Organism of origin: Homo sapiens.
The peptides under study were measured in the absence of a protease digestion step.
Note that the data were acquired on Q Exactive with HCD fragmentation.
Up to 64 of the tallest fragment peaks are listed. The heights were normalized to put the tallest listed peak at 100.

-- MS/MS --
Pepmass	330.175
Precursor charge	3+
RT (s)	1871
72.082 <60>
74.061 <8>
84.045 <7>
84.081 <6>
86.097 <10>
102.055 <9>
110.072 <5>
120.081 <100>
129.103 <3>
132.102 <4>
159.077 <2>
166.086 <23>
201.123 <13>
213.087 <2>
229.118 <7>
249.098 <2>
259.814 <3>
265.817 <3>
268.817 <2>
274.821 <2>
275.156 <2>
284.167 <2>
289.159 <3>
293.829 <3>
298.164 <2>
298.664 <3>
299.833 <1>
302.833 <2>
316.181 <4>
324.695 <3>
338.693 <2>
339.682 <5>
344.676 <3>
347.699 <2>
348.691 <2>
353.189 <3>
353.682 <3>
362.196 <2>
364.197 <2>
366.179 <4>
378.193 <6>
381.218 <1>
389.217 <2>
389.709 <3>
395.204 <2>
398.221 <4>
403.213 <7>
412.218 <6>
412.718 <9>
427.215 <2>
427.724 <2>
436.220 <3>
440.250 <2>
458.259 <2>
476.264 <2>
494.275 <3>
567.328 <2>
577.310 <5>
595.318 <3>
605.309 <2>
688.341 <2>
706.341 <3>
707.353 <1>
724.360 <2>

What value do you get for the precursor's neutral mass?
It comes to 987.503 Da, via (m/z − 1.00728) × 3.

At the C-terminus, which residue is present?
F = phenylalanine.

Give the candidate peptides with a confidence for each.
  VEHKVETF (strong, 90%)

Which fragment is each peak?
{"72.08": "immonium V", "74.06": "immonium T", "84.05": "immonium E-H2O", "84.08": "immonium K-NH3", "102.06": "immonium E", "110.07": "immonium H", "120.08": "immonium F", "166.09": "y_1", "201.12": "a_2", "229.12": "b_2", "366.18": "b_3", "395.20": "int(EHK)", "403.21": "b_7-H2O 2+", "412.22": "b_7 2+", "436.22": "y_7-H2O 2+", "458.26": "int(KVET)", "476.26": "b_4-H2O", "494.28": "b_4"}

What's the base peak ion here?
The annotation at m/z 120.081 is immonium F, which stands for the immonium ion of phenylalanine.

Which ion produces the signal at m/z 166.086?
m/z 166.086 corresponds to y_1, i.e. the last residue (F), charge 1+.